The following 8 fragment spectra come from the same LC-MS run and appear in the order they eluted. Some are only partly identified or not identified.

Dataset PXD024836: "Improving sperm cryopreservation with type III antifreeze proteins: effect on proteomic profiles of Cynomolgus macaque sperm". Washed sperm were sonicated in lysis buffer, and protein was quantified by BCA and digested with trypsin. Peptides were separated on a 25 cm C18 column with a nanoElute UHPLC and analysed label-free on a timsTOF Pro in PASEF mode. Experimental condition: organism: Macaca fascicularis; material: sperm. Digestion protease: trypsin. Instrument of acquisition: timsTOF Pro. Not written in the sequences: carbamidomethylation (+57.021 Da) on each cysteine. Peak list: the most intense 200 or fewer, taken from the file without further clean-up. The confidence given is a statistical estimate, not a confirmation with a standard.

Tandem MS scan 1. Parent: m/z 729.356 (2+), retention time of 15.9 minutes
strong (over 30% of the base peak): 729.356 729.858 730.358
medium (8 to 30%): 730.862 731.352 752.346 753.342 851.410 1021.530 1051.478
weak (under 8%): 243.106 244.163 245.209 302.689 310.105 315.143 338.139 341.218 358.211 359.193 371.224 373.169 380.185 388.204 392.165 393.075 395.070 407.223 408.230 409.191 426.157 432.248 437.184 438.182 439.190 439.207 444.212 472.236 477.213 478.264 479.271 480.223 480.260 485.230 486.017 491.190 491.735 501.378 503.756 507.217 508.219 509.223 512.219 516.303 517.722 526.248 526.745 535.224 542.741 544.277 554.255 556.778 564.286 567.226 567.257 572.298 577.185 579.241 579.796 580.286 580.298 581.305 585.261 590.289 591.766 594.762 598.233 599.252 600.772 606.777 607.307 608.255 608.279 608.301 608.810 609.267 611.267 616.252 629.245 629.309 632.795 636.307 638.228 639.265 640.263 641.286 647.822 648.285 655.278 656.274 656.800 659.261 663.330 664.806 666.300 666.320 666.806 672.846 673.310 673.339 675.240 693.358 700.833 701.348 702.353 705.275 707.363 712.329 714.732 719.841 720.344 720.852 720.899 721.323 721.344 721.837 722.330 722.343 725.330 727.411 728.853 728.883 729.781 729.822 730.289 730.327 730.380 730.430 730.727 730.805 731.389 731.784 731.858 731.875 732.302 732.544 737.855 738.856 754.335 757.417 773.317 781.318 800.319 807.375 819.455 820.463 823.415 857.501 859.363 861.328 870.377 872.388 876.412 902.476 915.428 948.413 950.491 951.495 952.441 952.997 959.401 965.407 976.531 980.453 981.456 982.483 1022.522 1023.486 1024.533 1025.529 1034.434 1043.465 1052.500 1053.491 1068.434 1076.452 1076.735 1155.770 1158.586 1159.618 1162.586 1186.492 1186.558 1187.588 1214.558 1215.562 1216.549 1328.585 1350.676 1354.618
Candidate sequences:
  GGQGHAMIVEAYPK (confidence 99%)
Labelled peaks: 729.858 (prec++ 13C) | 729.356 (prec++) | 730.358 (prec++ 13C2) | 752.346 (b8) | 1021.530 (y9) | 1051.478 (b11) | 851.410 (b9) | 437.184 (b5) | 608.301 (y11++) | 478.264 (y4) | 409.191 (a5) | 508.219 (b6) | 580.298 (y10++ 13C) | 639.265 (b7) | 244.163 (y2) | 611.267 (a7) | 980.453 (b10) | 526.745 (b11++ 13C) | 579.796 (y10++) | 1214.558 (b12) | 950.491 (y8) | 526.248 (b11++) | 1186.558 (a12) | 1158.586 (y10) | 640.263 (b7 13C) | 720.344 (prec-H2O++) | 509.223 (b6 13C) | 607.307 (y5) | 823.415 (a9) | 951.495 (y8 13C) | 819.455 (y7) | 720.852 (prec-H2O++ 13C) | 407.223 (y3) | 663.330 (y12-H2O++) | 981.456 (b10 13C) | 480.223 (a6) | 479.271 (y4 13C) | 243.106 (b3) | 820.463 (y7 13C) | 491.190 (b6-NH3) | 700.833 (y13++)

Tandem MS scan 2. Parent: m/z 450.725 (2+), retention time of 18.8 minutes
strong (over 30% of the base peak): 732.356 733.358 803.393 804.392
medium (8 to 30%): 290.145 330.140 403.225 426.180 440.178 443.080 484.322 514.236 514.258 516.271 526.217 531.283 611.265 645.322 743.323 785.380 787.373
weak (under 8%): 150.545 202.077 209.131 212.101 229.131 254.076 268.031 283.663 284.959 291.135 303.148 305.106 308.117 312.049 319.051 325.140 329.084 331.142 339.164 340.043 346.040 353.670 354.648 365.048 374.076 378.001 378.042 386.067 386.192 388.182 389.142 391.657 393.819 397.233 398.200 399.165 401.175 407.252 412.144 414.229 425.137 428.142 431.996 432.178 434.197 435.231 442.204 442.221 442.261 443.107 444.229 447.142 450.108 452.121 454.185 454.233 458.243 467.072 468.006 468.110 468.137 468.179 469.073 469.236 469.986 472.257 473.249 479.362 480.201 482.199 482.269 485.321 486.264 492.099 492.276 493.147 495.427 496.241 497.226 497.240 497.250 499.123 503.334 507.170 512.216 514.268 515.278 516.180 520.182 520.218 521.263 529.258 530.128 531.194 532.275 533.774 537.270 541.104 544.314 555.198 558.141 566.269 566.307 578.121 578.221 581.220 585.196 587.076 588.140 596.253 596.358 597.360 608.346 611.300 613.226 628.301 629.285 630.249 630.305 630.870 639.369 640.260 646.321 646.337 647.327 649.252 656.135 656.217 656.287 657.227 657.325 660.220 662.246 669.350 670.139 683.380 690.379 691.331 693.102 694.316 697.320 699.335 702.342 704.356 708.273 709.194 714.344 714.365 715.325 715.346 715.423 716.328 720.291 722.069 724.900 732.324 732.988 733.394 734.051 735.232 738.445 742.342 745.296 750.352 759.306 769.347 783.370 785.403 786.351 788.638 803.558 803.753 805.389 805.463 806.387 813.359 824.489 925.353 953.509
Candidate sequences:
  PASNQLDR (confidence 99%)
Labelled peaks: 732.356 (y6) | 803.393 (y7) | 804.392 (y7 13C) | 733.358 (y6 13C) | 645.322 (y5) | 531.283 (y4) | 403.225 (y3) | 785.380 (y7-H2O) | 330.140 (internal-SNQ) | 290.145 (y2) | 514.258 (y4-NH3) | 646.321 (y5 13C) | 805.389 (y7 13C2) | 401.175 (internal-ASNQ) | 331.142 (internal-SNQ 13C) | 806.387 (y7 13C3) | 628.301 (y5-NH3) | 715.325 (y6-NH3) | 714.344 (y6-H2O) | 647.327 (y5 13C2)

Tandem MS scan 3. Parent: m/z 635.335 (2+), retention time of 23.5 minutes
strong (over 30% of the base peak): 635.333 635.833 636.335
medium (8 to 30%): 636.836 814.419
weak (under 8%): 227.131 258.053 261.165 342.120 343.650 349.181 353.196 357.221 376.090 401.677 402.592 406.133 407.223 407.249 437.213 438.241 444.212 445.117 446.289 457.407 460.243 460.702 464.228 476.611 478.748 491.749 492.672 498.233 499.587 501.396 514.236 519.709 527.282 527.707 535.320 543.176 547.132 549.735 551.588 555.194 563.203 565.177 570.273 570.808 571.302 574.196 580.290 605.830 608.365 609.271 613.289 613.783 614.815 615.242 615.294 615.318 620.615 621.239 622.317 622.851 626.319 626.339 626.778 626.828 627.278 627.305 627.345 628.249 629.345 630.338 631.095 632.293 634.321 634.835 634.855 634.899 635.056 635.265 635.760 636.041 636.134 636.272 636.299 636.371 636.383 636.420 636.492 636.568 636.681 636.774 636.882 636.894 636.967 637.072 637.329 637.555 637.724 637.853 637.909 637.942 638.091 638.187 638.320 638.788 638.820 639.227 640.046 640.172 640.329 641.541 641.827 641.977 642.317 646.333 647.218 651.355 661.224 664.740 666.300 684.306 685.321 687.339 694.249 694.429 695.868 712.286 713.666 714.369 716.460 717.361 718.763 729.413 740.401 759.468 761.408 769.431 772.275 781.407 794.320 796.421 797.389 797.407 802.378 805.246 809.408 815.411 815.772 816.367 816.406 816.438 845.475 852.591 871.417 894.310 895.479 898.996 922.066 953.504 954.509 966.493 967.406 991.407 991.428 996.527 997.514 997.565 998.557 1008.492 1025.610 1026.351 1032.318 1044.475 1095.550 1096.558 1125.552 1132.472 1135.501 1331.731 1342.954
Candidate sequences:
  EAVRPSVGPMAR (confidence 99%)
Labelled peaks: 635.333 (prec++) | 635.833 (prec++ 13C) | 814.419 (y8) | 796.421 (b8) | 626.828 (prec-NH3++) | 622.317 (b6-H2O) | 570.808 (y11++) | 514.236 (y5-NH3) | 640.329 (b6) | 438.241 (b4-H2O) | 626.339 (prec-H2O++) | 953.504 (y9-NH3) | 1095.550 (b11) | 797.389 (y8-NH3) | 717.361 (y7) | 630.338 (y6)

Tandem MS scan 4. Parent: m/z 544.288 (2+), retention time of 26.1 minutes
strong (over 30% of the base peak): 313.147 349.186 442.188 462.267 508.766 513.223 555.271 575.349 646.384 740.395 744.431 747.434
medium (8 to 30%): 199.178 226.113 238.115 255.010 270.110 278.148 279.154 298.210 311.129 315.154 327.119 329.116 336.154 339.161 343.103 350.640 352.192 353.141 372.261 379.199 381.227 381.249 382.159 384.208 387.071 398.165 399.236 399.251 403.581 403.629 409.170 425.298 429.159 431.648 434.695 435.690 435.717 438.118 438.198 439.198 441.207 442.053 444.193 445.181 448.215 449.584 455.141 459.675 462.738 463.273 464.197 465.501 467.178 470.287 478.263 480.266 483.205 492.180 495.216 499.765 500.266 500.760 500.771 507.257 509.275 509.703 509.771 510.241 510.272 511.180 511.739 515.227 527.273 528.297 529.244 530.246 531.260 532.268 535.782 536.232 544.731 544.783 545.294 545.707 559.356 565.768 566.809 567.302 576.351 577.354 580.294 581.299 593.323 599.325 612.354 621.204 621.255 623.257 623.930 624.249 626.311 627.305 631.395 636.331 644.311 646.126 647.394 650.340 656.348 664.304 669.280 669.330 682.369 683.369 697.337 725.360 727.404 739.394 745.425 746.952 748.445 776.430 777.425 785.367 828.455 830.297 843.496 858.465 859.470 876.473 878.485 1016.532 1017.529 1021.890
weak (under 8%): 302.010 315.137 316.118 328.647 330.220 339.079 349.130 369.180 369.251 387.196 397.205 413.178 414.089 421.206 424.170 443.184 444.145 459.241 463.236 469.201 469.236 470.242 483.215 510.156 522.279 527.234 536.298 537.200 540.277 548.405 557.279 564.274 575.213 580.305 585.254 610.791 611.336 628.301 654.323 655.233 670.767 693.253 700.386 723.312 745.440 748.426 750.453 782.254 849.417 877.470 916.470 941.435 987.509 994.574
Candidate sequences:
  AGT[Dehydrated]ETAILAMK (confidence 85%)
Labelled peaks: 747.434 (y7) | 462.267 (y4) | 513.223 (b6) | 508.766 (y10++) | 349.186 (y3) | 442.188 (b5) | 646.384 (y6) | 575.349 (y5) | 739.394 (b8) | 480.266 (y9++) | 858.465 (y8-H2O) | 626.311 (b7) | 876.473 (y8) | 859.470 (y8-H2O 13C) | 495.216 (b6-H2O) | 499.765 (y10-H2O++) | 278.148 (y2) | 298.210 (internal-AIL) | 576.351 (y5 13C) | 535.782 (prec-NH3++) | 1016.532 (y10) | 1017.529 (y10 13C) | 500.266 (y10-H2O++ 13C) | 500.771 (y10-H2O++ 13C2) | 463.273 (y4 13C) | 877.470 (y8 13C) | 424.170 (b5-H2O)

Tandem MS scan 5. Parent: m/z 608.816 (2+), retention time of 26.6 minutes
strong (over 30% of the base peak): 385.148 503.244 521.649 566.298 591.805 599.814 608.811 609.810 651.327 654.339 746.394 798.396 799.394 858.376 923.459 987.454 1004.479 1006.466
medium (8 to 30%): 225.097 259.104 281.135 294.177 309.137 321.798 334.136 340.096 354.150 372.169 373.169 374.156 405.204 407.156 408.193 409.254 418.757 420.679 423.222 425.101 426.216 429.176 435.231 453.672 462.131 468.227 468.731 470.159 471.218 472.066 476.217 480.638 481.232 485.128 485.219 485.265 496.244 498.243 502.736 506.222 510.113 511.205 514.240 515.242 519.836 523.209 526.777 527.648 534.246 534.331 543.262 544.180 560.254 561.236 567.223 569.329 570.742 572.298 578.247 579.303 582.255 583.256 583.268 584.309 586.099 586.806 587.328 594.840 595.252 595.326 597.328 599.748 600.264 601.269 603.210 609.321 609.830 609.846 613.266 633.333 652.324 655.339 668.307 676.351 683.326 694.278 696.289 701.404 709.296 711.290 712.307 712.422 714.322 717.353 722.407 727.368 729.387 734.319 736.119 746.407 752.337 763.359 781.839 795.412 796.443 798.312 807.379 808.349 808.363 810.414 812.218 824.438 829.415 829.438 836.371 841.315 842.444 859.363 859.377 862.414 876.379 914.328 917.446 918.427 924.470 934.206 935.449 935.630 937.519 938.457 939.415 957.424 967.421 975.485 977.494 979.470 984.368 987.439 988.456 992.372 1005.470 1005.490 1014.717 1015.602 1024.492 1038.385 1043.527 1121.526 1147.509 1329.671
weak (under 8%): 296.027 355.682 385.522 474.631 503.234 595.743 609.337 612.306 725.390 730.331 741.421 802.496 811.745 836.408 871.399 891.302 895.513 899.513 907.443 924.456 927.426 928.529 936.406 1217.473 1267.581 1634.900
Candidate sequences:
  LVS[Dehydrated]HFVEEFK (confidence 90%)
Labelled peaks: 798.396 (y6) | 608.811 (prec++) | 651.327 (y5) | 799.394 (y6 13C) | 1004.479 (y8) | 599.814 (prec-H2O++) | 923.459 (b8) | 566.298 (b5) | 987.454 (y8-NH3) | 354.150 (internal-S[Dehydrated]HF) | 988.456 (y8-NH3 13C) | 543.262 (y9-H2O++) | 924.470 (b8 13C) | 534.246 (y4-H2O) | 468.227 (y7++) | 502.736 (y8++) | 468.731 (y7++ 13C) | 405.204 (y3-H2O) | 918.427 (y7-NH3) | 652.324 (y5 13C) | 633.333 (y5-H2O) | 1005.490 (y8 13C) | 294.177 (y2) | 917.446 (y7-H2O) | 935.449 (y7) | 423.222 (y3) | 924.456 (b8 13C) | 503.234 (y8++ 13C)

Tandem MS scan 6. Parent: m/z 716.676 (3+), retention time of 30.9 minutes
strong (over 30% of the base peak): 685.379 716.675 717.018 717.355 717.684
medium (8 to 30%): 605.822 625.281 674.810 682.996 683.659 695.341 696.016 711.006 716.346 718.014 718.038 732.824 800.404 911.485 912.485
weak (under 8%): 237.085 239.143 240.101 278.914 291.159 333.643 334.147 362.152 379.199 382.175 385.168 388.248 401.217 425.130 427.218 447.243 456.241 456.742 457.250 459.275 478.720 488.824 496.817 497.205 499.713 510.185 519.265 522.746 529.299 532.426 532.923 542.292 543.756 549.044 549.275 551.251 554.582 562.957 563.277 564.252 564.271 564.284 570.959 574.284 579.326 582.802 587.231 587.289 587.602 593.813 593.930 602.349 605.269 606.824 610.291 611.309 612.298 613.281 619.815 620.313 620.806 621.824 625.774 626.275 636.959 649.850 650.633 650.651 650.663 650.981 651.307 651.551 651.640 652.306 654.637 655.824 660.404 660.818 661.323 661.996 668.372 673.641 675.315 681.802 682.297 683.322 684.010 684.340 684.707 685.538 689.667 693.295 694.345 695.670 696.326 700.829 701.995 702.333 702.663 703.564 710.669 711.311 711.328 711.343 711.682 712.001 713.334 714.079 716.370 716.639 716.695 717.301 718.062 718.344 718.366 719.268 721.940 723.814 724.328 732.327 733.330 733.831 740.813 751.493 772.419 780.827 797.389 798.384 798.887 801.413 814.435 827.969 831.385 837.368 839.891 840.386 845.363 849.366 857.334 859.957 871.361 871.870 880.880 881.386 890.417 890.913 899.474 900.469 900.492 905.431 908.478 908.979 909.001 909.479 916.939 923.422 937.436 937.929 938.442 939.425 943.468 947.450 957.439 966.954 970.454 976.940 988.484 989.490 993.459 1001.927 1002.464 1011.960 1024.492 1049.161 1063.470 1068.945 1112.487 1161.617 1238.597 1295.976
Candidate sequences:
  TPGLTHTM[Oxidation]EQHVDPEALQK (confidence 75%)
Labelled peaks: 716.675 (prec+++) | 685.379 (y6) | 695.341 (prec-CH4SO+++) | 800.404 (y7) | 682.996 (y18+++) | 711.006 (prec-NH3+++) | 732.824 (b13++ 13C) | 625.281 (b11++) | 674.810 (b12++) | 732.327 (b13++) | 675.315 (b12++ 13C) | 899.474 (y8) | 710.669 (prec-H2O+++) | 582.802 (y10++) | 839.891 (y14++) | 938.442 (y16-NH3++) | 711.343 (prec-NH3+++ 13C) | 723.814 (b13-NH3++) | 871.870 (b16-H2O++) | 831.385 (y14-NH3++) | 937.436 (b17++) | 801.413 (y7 13C) | 840.386 (y14++ 13C) | 711.682 (prec-NH3+++ 13C2) | 937.929 (b17++ 13C) | 890.417 (y15++) | 1112.487 (b10) | 845.363 (b15++) | 388.248 (y3) | 733.330 (b13++ 13C2) | 733.831 (b13++ 13C3) | 880.880 (b16++) | 966.954 (y17-NH3++) | 695.670 (prec-CH4SO+++ 13C) | 574.284 (y10-NH3++)

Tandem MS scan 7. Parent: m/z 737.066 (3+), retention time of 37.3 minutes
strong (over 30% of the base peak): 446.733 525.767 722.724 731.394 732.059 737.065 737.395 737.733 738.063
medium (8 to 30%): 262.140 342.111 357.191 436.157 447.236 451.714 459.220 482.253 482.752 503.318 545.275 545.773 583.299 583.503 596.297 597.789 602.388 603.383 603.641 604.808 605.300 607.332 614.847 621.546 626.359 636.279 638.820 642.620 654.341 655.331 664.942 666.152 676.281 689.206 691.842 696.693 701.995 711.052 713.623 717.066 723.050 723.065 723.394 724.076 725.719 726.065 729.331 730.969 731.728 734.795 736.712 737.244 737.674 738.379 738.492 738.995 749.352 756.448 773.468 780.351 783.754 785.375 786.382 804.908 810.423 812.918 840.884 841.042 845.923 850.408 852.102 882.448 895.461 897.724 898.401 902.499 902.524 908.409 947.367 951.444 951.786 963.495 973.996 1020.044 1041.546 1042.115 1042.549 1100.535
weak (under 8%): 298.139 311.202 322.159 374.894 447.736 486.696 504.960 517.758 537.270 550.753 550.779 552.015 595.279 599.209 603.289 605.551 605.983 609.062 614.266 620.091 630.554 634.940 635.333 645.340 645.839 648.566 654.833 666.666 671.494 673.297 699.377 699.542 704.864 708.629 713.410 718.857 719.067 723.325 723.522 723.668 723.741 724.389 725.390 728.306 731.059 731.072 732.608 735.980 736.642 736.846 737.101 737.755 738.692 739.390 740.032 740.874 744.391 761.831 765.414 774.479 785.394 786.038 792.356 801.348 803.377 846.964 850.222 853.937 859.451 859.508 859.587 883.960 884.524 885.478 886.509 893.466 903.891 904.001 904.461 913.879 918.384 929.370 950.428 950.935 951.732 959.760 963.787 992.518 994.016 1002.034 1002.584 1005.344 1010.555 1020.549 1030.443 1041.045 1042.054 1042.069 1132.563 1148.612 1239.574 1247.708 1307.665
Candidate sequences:
  KPMVLGHEASGTVEK[Carbamyl]VGSLVK (confidence 90%)
Labelled peaks: 737.733 (prec+++ 13C2) | 737.065 (prec+++) | 731.394 (prec-NH3+++) | 738.063 (prec+++ 13C3) | 737.395 (prec+++ 13C) | 446.733 (b8++) | 525.767 (b10++) | 604.808 (b12++) | 596.297 (b12-NH3++) | 545.773 (b11-NH3++) | 902.524 (y8) | 482.253 (b9++) | 503.318 (y5) | 447.236 (b8++ 13C) | 731.728 (prec-NH3+++ 13C) | 545.275 (b11-H2O++) | 654.341 (b13++) | 602.388 (y6) | 963.495 (b9) | 756.448 (y7-NH3) | 773.468 (y7) | 626.359 (b6) | 973.996 (b19-NH3++) | 614.847 (y12-H2O++) | 882.448 (b17++) | 482.752 (b9++ 13C) | 357.191 (b3) | 718.857 (b14++) | 645.839 (b13-H2O++ 13C) | 992.518 (y19++) | 447.736 (b8++ 13C2) | 731.059 (prec-H2O+++) | 1307.665 (b13) | 884.524 (y8-H2O) | 645.340 (b13-H2O++) | 853.937 (b16++) | 1041.045 (y20++)

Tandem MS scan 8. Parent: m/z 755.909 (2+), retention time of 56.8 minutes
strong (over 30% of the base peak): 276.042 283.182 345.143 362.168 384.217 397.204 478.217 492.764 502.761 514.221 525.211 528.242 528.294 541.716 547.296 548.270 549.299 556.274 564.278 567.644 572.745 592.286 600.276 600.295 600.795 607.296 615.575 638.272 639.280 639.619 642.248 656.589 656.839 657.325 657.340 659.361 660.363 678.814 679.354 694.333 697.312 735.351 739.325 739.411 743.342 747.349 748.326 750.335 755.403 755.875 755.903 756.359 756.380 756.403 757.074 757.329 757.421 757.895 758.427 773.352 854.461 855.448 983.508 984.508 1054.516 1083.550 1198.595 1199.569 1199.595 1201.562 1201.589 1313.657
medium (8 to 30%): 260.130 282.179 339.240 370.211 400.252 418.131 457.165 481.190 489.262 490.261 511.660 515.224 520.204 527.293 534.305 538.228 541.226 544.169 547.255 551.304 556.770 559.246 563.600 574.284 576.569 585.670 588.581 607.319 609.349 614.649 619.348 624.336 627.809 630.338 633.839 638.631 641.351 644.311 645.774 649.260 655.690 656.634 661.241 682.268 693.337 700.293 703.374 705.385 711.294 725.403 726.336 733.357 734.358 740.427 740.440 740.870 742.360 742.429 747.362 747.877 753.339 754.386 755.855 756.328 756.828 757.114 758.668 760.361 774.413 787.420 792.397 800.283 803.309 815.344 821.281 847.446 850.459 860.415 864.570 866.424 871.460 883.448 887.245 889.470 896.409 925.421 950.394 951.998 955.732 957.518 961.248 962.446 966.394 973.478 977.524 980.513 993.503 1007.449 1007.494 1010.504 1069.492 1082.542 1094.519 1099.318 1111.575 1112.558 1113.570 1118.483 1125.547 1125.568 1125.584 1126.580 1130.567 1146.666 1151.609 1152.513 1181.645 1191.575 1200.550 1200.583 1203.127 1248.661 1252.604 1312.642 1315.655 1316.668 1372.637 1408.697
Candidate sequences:
  VVISEQN[Ammonia-loss]VEELLR (confidence 40%)
Labelled peaks: 755.903 (prec++) | 1199.569 (y10) | 983.508 (y8) | 600.295 (y10++) | 735.351 (b7-H2O) | 659.361 (y5) | 548.270 (y9-NH3++) | 984.508 (y8 13C) | 855.448 (y7) | 660.363 (y5 13C) | 600.795 (y10++ 13C) | 656.839 (y11++) | 528.294 (b5) | 740.427 (y6-H2O) | 1112.558 (y9) | 1094.519 (y9-H2O) | 641.351 (y5-H2O) | 1113.570 (y9 13C) | 1312.642 (y11)